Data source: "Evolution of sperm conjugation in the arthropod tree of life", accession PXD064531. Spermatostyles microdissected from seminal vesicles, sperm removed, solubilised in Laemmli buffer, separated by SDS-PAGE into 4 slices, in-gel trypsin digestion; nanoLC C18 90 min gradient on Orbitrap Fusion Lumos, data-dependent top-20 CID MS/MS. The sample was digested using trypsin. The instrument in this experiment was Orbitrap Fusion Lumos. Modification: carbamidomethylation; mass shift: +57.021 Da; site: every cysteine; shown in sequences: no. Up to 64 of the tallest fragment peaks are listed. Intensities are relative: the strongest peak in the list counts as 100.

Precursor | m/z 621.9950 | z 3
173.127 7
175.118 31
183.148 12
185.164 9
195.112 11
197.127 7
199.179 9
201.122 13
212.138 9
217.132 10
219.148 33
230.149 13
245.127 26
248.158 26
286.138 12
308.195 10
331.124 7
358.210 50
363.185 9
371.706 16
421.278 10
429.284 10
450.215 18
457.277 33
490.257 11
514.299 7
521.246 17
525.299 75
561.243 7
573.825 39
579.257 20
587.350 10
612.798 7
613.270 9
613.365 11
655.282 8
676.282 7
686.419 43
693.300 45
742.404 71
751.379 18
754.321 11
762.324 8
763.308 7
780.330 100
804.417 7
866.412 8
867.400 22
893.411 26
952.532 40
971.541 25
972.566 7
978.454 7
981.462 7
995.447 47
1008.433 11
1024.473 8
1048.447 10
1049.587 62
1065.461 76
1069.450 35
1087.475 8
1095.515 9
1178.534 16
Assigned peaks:
y2: 248.158
y3: 363.185
y4: 450.215
y5: 579.257
y6: 693.300
y7: 780.330
y8: 893.411
y9: 1008.433
y10: 1065.461
y11: 1178.534
b2: 230.149
b5: 587.350
b6: 686.419
b9: 971.541
y5-H2O: 561.243
y7-H2O: 762.324
y7-NH3: 763.308
b2-H2O: 212.138
LS-CO internal: 173.127
LS internal: 201.122
PF-CO internal: 217.132
PF internal: 245.127
IGD internal: 286.138
SNE internal: 331.124
PFL internal: 358.210
PFLV internal: 457.277
Likeliest peptide: TKPFLVIGDLSNESDTK
ID confidence: 0.99
Modifications: none | Theoretical neutral mass: 1862.9626 Da | Precursor error: +0.3 ppm | Explained intensity: 46% | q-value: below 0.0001 | Observed mass: 1862.963 Da | Stretches of unproven order: T1-K2, P3-L5, T16-K17